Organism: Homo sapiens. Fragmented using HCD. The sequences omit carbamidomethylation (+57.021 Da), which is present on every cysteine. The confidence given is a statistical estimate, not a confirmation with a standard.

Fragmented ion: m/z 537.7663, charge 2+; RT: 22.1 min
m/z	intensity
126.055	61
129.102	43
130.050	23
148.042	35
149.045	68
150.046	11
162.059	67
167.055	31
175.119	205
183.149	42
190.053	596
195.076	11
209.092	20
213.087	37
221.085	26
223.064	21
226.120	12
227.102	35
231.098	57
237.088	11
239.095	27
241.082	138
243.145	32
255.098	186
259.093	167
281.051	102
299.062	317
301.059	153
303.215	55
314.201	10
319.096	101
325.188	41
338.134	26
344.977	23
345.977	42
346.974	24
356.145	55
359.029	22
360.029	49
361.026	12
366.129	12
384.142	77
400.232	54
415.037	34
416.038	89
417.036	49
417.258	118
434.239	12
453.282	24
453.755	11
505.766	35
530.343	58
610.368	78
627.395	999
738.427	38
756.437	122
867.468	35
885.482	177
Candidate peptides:
- [+42.0106]-M[+15.9949]EEPINKR (99%)
Calculated monoisotopic mass: 1073.5175 Da
Precursor error: +0.5 ppm
Bond coverage: 7 of 7
Species: Homo sapiens
Annotated peaks: 175.119 is y1 | 303.215 is y2 | 417.258 is y3 | 530.343 is y4 | 627.395 is y5 | 314.201 is y5^2+ | 756.437 is y6 | 885.482 is y7 | 190.053 is b1 | 319.096 is b2 | 400.232 is y3-NH3 | 610.368 is y5-NH3 | 738.427 is y6-H2O | 867.468 is y7-H2O | 434.239 is y7-H2O^2+ | 255.098 is b2-CH4SO | 384.142 is b3-CH4SO | 162.059 is a1 | 505.766 is precursor-CH4SO^2+ | 209.092 is internal EP-H2O | 227.102 is internal EP | 231.098 is internal EE-CO | 241.082 is internal EE-H2O | 243.145 is internal NK | 259.093 is internal EE | 325.188 is internal PIN | 338.134 is internal EEP-H2O | 356.145 is internal EEP | 453.282 is internal PINK